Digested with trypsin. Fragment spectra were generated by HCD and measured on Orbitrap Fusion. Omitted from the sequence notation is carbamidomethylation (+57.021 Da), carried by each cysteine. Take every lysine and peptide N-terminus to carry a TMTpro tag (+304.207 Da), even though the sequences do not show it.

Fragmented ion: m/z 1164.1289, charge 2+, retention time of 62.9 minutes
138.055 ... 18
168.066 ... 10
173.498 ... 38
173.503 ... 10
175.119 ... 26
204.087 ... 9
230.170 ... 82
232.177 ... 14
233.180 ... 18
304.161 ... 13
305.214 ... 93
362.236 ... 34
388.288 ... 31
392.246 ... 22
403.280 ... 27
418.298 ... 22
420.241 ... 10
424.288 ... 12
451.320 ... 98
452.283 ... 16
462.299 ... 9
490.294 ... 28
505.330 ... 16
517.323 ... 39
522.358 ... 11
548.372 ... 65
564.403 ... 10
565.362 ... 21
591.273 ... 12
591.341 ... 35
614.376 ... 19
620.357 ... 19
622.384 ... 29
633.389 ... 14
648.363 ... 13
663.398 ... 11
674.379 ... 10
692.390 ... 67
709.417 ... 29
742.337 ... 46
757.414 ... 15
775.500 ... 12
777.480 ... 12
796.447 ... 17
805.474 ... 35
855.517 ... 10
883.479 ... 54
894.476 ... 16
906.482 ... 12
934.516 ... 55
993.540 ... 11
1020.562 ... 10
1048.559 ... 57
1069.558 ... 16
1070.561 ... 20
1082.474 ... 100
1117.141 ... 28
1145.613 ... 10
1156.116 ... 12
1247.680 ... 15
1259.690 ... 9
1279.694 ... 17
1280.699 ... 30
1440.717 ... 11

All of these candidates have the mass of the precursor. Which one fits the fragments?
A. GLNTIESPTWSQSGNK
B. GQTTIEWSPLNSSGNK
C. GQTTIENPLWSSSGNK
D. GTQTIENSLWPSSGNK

Select C (GQTTIENPLWSSSGNK). Matched b and y fragment ions: 5 for A, 11 for B, 16 for C and 12 for D.

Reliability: 0.99
Fragment matches: whole tag 305.214; b1 362.236; y1 451.320; a2 462.299; b2 490.294; y2 565.362; b3 591.341; y3 622.384; b4-H2O 674.379; b4 692.390; y4 709.417; a5 777.480; y5 796.447; b5 805.474; y6 883.479; b6 934.516; a7 1020.562; b7 1048.559; y7 1069.558; y7 isotope 1070.561; b8 1145.613; y9 1279.694